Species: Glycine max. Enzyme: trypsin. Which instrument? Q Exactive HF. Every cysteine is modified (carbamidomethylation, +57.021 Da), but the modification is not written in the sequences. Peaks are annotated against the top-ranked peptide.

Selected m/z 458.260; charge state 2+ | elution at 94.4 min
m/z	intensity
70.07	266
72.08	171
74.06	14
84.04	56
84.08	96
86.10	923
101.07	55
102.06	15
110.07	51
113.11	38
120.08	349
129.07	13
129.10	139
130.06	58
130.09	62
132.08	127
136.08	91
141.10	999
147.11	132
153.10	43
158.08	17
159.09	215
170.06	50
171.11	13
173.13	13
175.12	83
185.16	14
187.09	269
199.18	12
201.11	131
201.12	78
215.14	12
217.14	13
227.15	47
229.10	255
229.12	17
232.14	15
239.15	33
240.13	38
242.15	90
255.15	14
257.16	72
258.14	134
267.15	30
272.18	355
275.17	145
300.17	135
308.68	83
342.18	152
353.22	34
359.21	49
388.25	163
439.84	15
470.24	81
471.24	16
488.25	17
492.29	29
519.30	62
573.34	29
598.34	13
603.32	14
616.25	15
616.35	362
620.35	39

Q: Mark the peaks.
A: y1 147.11; y2 275.17; y3 388.25; y4 519.30; y5 616.35; y5^2+ 308.68; b2 300.17; y1-H2O 129.10; y1-NH3 130.09; y2-H2O 257.16; y2-NH3 258.14; a2 272.18; int PM-CO 201.11; int PM 229.10; int LQ 242.15; int PML 342.18; int PMLQ 470.24; immonium P 70.07; immonium Q-NH3 84.04; immonium K-NH3 84.08; immonium L/I 86.10; immonium Q 101.07; immonium W 159.09

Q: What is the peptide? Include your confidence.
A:
1) LWPMLQK (98%)